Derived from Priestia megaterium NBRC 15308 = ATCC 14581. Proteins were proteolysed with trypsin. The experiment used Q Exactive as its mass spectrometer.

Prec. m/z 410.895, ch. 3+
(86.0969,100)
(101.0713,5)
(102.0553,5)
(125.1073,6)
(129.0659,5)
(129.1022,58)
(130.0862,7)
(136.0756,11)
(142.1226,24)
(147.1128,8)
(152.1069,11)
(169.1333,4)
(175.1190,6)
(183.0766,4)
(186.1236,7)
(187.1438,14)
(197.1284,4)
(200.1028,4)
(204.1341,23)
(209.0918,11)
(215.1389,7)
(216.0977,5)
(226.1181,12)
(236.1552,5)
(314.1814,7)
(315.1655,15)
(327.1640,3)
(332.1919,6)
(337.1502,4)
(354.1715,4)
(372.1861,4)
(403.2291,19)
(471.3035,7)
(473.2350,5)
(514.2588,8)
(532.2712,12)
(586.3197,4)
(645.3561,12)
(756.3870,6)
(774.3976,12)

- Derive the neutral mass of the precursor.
  (m/z − 1.00728) × 3 = 1229.663 Da.

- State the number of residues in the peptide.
  Length: 11 residues.

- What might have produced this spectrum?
  LTNKEIEAQGK - very strong, 99%

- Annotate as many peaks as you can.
  86.0969: L/I immonium; 101.0713: Q immonium; 102.0553: E immonium; 129.1022: y(1)-H2O; 130.0862: y(1)-NH3; 147.1128: y(1); 186.1236: y(2)-H2O; 187.1438: a(2); 197.1284: b(2)-H2O; 200.1028: internal AQ; 204.1341: y(2); 215.1389: b(2); 216.0977: internal TN; 314.1814: y(3)-H2O; 315.1655: y(3)-NH3; 332.1919: y(3); 372.1861: internal NKE; 403.2291: y(4); 473.2350: internal TNKE; 514.2588: y(5)-H2O; 532.2712: y(5); 586.3197: b(5); 645.3561: y(6); 756.3870: y(7)-H2O; 774.3976: y(7)

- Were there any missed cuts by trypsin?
  The sequence shows 1: after K4.

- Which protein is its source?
  CamS sex pheromone cAM373 family protein (BG04_2580, A0A0B6ADF1), residues 210 to 220.